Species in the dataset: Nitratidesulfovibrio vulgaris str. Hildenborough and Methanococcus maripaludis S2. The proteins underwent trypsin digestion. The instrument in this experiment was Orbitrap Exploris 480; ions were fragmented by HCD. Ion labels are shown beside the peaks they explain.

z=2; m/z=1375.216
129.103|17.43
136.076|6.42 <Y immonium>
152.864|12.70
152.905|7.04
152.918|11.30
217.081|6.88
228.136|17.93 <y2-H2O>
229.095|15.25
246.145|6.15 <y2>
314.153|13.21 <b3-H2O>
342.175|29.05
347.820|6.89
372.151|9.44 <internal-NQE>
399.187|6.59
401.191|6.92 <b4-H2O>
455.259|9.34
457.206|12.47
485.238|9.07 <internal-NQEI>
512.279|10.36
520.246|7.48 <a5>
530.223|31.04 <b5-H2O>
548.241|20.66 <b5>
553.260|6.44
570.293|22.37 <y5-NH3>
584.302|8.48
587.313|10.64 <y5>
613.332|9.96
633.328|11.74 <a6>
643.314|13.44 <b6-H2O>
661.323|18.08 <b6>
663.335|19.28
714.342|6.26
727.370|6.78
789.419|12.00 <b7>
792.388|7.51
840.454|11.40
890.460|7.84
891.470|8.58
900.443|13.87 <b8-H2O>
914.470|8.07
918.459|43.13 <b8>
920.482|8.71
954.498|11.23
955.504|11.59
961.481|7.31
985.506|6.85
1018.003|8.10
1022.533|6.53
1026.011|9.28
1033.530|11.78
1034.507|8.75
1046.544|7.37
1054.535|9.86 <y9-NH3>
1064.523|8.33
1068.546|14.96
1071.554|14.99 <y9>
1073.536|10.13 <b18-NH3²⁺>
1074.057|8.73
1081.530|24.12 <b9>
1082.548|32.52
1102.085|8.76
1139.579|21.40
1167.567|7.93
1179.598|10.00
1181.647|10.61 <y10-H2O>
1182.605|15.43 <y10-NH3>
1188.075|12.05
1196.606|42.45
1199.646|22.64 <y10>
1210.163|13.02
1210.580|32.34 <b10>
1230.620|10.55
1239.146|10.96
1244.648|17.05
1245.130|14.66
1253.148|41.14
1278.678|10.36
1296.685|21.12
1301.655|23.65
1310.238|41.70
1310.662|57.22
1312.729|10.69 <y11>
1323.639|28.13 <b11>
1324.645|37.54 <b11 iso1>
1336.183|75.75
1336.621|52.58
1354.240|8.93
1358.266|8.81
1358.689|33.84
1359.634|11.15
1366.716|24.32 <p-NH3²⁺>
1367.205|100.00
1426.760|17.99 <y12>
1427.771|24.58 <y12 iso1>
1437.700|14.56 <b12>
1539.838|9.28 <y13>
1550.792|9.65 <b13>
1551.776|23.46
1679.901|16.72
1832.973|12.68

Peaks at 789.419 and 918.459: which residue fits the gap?
A residue mass of 129.043, that of glutamate (E), matches the observed gap of 129.040.

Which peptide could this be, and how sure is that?
MSISELKEYEINLKNQEINNLNL [98%]

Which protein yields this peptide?
Uncharacterized protein (MMP1312, Q6LXN7, Methanococcus maripaludis), residues 186 to 208.

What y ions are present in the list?
y2, y5, y9, y10, y11, y12 and y13.

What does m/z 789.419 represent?
That's b7 at m/z 789.419, in other words the first 7 residues (MSISELK), charge 1+.

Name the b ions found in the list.
b5, b6, b7, b8, b9, b10, b11, b12 and b13.